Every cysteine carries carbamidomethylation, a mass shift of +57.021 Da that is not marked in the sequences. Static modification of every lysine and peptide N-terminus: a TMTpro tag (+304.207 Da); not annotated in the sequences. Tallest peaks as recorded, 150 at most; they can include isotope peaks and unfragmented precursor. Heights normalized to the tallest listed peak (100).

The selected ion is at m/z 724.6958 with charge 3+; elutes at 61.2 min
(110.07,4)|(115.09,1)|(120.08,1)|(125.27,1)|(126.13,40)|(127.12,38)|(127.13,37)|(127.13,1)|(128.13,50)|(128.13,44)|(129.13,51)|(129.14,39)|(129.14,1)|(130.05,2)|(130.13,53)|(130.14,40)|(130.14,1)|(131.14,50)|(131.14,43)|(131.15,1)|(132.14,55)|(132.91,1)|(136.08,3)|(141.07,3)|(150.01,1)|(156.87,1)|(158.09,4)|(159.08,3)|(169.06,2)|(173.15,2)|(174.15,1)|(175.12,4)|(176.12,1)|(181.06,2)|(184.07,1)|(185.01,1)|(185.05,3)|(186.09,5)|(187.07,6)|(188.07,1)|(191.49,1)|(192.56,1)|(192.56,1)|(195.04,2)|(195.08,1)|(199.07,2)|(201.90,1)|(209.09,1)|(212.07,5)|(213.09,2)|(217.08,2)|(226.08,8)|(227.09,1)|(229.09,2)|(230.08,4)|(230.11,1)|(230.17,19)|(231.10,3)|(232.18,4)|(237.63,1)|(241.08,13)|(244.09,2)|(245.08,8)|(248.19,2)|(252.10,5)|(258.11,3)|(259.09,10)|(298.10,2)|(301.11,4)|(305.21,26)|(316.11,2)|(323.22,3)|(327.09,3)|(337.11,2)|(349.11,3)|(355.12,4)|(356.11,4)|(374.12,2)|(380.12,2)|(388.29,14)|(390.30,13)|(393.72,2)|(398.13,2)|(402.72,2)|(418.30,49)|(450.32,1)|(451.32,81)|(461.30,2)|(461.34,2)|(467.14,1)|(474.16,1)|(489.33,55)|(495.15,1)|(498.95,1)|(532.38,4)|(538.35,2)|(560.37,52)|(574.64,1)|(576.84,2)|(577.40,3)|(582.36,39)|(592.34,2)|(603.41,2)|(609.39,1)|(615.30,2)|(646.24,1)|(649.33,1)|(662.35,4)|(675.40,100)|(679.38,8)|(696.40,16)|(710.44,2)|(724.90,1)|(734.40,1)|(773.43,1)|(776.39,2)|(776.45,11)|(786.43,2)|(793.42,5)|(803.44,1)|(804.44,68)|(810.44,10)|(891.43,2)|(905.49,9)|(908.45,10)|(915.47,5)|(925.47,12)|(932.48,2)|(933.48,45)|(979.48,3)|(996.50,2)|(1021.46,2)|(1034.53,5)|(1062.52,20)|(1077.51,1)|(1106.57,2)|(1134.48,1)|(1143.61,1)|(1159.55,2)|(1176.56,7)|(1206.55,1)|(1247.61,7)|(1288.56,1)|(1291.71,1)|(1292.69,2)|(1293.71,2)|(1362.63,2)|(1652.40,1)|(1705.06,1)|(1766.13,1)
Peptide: LAADEEENADNNMK 99%
Mods: only the fixed ones | Elemental formula: C77[13C]14H148N20[15N]4O34S | Theoretical neutral mass: 2171.0662 Da | Precursor error: -0.3 ppm | Explained intensity: 88% | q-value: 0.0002 | Protein: Transferrin receptor protein 1 (Tfrc, Q62351) | Protein positions: 40-53 | Taxon: Mus musculus | Order not shown by the fragments: none
Peak annotations: 126.13 reporter ion; 127.12 reporter ion; 127.13 reporter ion; 127.13 reporter ion; 128.13 reporter ion; 128.13 reporter ion; 129.13 reporter ion; 129.14 reporter ion; 129.14 reporter ion; 130.13 reporter ion; 130.14 reporter ion; 130.14 reporter ion; 131.14 reporter ion; 131.14 reporter ion; 131.15 reporter ion; 132.14 reporter ion; 158.09 NA-CO internal; 159.08 AD-CO internal; 186.09 NA internal; 187.07 AD internal; 188.07 AD internal M+1; 217.08 DE-CO internal; 226.08 EN-H2O internal; 227.09 EN-H2O internal M+1; 229.09 NN internal; 230.08 DN internal; 231.10 EE-CO internal; 241.08 EE-H2O internal; 244.09 EN internal; 245.08 DE internal; 258.11 AAD internal; 259.09 EE internal; 298.10 ADE-H2O internal; 301.11 NAD internal; 305.21 cleaved tag; 316.11 ADE internal; 356.11 DEE-H2O internal; 374.12 DEE internal; 390.30 a1; 418.30 b1; 451.32 y1; 461.34 a2; 489.33 b2; 532.38 a3; 560.37 b3; 582.36 y2; 675.40 b4; 679.38 y3-NH3; 696.40 y3; 776.45 a5; 786.43 b5-H2O; 793.42 y4-NH3; 804.44 b5; 810.44 y4; 905.49 a6; 908.45 y5-NH3; 915.47 b6-H2O; 925.47 y5; 933.48 b6; 979.48 y6-NH3; 996.50 y6; 1034.53 a7; 1062.52 b7; 1159.55 b8-NH3; 1176.56 b8; 1247.61 b9; 1362.63 b10

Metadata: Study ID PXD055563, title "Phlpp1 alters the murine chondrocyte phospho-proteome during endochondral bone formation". Species of origin: Mus musculus. Experimental condition: material: chondrocytes; extract: total protein (unenriched); fraction: 02. Proteolytic enzyme: trypsin. Instrument used: Orbitrap Fusion Lumos.